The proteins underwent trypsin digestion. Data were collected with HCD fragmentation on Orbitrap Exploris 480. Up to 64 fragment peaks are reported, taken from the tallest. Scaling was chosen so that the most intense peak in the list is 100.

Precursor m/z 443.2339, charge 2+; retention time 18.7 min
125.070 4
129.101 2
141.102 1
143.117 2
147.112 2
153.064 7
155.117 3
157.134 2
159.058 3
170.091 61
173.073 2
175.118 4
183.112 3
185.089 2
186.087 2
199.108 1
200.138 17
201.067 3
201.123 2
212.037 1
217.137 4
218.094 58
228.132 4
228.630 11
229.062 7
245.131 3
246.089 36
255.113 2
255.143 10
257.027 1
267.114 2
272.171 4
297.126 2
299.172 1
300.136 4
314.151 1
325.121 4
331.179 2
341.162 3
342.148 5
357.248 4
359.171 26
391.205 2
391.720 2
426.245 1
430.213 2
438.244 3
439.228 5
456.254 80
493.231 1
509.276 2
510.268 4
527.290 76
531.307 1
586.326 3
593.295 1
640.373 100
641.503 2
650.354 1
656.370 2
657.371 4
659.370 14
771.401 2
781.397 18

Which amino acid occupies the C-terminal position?
Residue: arginine (R).

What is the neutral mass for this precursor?
Subtract 1.00728 from the m/z and multiply the result by 2: 884.453 Da.

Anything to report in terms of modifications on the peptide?
No reportable modification.

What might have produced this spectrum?
NMLAPSPR
Probability correct: 0.99

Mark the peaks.
- y1, 175.118
- y2, 272.171
- y4, 456.254
- y4(2+), 228.630
- y5, 527.290
- y6, 640.373
- b2, 246.089
- b3, 359.171
- b4, 430.213
- y2-NH3, 255.143
- y4-H2O, 438.244
- y4-NH3, 439.228
- y5-H2O, 509.276
- y5-NH3, 510.268
- b2-NH3, 229.062
- b3-H2O, 341.162
- b3-NH3, 342.148
- a2, 218.094
- a3, 331.179
- PS internal, 185.089
- ML-CO internal, 217.137
- ML internal, 245.131

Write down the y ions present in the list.
y1, y2, y4, y5 and y6.

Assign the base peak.
Peak at m/z 640.373, assigned y6: the last 6 residues (LAPSPR), charge 1+.

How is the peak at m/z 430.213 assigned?
m/z 430.213 is labelled b4, which refers to the first 4 residues (NMLA), charge 1+.

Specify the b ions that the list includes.
b2, b3 and b4.